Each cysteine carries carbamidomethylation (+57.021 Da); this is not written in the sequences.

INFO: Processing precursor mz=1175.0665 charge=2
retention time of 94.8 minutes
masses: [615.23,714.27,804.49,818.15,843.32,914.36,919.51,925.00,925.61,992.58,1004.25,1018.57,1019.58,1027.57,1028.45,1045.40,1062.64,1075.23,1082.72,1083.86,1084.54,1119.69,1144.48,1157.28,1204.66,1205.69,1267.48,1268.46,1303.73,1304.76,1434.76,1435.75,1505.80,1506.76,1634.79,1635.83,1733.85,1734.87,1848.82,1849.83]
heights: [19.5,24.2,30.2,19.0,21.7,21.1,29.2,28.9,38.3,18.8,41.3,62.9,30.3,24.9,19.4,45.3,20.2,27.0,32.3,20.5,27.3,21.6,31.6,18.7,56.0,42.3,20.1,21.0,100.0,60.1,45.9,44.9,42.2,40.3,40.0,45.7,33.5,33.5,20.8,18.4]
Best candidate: LAGKPTHINVSVVM[Oxidation]AEADGTCY
Est. probability: 0.70
Observed mass: 2348.118 Da
Marked peaks: 615.23 [y5], 925.61 [b18²⁺], 1084.54 [b21²⁺], 914.36 [b9-H2O]

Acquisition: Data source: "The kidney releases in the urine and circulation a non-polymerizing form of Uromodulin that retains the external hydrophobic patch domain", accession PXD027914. The sample was sourced from Homo sapiens. Conditions of this sample: method: Orbitrap Fusion Lumos, trypsin digest, CID. Peptides were produced with trypsin as the protease. Note that fragmentation was by CID. Expect fragment mass errors of up to 0.5 m/z.